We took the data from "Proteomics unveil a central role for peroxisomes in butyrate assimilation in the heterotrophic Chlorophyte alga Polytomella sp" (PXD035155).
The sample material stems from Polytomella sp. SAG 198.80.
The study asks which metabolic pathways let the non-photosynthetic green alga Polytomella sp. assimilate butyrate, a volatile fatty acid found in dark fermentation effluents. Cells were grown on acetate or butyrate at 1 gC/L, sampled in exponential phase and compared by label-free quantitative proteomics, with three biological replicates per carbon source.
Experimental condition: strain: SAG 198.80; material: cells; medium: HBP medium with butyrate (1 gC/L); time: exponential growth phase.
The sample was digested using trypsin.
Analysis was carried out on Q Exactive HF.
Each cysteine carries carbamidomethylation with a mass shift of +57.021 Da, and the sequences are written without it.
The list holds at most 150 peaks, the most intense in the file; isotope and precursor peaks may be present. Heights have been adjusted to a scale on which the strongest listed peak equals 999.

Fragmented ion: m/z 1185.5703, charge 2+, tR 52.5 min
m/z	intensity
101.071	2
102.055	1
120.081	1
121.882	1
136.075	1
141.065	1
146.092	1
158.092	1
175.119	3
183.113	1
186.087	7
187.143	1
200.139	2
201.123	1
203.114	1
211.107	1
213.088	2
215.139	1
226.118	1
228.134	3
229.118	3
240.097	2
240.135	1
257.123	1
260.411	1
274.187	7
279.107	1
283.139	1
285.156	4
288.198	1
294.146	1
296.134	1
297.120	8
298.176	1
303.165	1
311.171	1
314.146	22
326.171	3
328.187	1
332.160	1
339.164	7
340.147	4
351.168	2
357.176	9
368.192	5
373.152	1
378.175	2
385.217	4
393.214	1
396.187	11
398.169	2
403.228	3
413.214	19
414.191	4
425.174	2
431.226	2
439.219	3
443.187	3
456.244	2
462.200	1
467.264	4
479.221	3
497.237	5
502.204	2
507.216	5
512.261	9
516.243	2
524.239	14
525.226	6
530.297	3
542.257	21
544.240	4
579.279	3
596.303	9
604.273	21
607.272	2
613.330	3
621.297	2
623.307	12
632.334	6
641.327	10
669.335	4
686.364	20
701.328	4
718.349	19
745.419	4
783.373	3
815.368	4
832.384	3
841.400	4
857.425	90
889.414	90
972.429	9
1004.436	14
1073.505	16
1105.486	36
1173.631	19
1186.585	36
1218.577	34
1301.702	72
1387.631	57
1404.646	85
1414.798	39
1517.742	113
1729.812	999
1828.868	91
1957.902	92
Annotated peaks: y(1) +R = 175.119; y(2) +V = 274.187; y(3) +E = 403.228; y(4) +W[+31.9898] = 621.297; y(5) +P = 718.349; y(6) +N = 832.384; y(7) +G = 889.414; y(8) +D = 1004.436; y(9) +T = 1105.486; y(10) +L = 1218.577; y(11) +W = 1404.646; y(12) +I = 1517.742; y(14) +PD = 1729.812; y(15) +V = 1828.868; y(16) +E = 1957.902; b(2) +GQ = 186.087; b(3) +Q = 314.146; b(4) +V = 413.214; b(5) +E = 542.257; b(6) +V = 641.327; y(3)-18 = 385.217; y(4)-17 = 604.273; y(5)-17 = 701.328; y(6)-17 = 815.368; y(11)-17 = 1387.631; b(3)-18 = 296.134; b(3)-17 = 297.120; b(4)-17 = 396.187; b(5)-18 = 524.239; b(5)-17 = 525.226; b(6)-18 = 623.307; a(2) = 158.092; a(6) = 613.330; int LT-28 = 187.143; int QV-28 = 200.139; int VE-28 = 201.123; int VE-18 = 211.107; int PD = 213.088; int LT = 215.139; int QV = 228.134; int VE = 229.118; int QQ = 257.123; int EVP = 326.171; int VEV = 328.187; int QVE-18 = 339.164; int QVE = 357.176; int QVEV = 456.244; int WLTD = 516.243; int PW[+31.9898]EV = 544.240; Q immonium = 101.071; E immonium = 102.055
Putative peptide: GQQVEVPDIWLTDGNPW[+31.9898]EVR [0.80]
Measured neutral mass: 2369.126 Da